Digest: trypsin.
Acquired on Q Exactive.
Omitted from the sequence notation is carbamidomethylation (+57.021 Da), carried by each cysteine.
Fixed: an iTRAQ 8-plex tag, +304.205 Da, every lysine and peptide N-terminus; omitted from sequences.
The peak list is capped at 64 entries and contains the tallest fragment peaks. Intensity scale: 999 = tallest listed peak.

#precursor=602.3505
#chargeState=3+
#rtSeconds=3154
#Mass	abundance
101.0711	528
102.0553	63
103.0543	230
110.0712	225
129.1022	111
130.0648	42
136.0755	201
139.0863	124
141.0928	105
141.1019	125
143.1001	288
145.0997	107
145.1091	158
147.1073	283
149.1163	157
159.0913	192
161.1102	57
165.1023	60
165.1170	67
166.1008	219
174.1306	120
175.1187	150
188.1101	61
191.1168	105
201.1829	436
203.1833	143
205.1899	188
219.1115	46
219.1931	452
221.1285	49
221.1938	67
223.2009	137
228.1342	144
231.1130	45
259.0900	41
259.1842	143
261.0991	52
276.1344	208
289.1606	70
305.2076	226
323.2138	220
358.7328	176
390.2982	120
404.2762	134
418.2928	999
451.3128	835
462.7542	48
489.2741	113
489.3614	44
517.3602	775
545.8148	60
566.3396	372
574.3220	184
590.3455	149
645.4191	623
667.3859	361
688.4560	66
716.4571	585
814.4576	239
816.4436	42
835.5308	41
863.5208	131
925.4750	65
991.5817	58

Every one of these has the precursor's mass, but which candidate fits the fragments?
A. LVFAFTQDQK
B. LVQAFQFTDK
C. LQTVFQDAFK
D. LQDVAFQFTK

Final answer: B, LVQAFQFTDK. Ion matches (b and y): 3 for A, 10 for B, 2 for C and 2 for D.

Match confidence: 0.99
Annotation: 101.0711: imm Q; 191.1168: internal AF-CO; 219.1115: internal AF; 228.1342: internal VQ; 305.2076: whole tag; 390.2982: a1; 418.2928: b1; 451.3128: y1; 462.7542: y5-H2O^2; 489.3614: a2; 517.3602: b2; 566.3396: y2; 645.4191: b3; 667.3859: y3; 688.4560: a4; 716.4571: b4; 814.4576: y4; 835.5308: a5; 863.5208: b5; 925.4750: y5-NH3; 991.5817: b6